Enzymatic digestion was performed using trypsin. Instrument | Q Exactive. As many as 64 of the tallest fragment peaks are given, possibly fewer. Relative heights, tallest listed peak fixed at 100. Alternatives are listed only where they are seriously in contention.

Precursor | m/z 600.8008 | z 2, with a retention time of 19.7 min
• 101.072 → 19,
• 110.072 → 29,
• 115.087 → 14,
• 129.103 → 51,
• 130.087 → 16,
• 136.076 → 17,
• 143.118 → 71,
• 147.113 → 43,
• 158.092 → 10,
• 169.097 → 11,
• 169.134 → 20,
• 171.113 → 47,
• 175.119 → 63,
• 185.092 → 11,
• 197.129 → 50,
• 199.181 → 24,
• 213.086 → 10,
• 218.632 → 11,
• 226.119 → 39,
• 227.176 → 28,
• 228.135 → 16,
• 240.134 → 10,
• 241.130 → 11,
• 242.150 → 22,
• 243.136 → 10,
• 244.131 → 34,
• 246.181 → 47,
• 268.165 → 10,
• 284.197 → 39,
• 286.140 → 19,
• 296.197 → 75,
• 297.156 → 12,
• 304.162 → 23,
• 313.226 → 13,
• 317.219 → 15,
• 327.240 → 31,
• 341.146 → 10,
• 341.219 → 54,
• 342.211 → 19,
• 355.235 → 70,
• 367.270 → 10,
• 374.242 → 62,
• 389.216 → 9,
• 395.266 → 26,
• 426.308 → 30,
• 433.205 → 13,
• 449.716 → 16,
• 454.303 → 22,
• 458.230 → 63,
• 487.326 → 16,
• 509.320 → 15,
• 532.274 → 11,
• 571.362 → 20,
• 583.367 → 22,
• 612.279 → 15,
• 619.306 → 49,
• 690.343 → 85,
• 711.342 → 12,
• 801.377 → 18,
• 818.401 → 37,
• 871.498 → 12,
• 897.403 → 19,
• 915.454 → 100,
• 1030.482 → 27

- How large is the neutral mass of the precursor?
  M = (m/z − 1.00728) × 2 = 1199.587 Da.

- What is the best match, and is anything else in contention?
  AVDPQASVEER
How sure: confident, 99%

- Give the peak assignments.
  y1 (175.119), y2 (304.162), y3 (433.205), y4 (532.274), y5 (619.306), y6 (690.343), y7 (818.401), y8 (915.454), y8²⁺ (458.230), y9 (1030.482), b2 (171.113), b3 (286.140), y1-NH3 (158.092), y7-NH3 (801.377), y8-NH3²⁺ (449.716), a2 (143.118), int PQA (297.156), int DPQ (341.146), Q immonium (101.072)

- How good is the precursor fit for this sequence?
  Calc. m/z 600.7964, error +7.3 ppm.

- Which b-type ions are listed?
  b2 and b3.

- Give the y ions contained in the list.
  y1, y2, y3, y4, y5, y6, y7, y8 and y9.

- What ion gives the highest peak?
  You are looking at y8 at m/z 915.454, which corresponds to the last 8 residues (PQASVEER), charge 1+.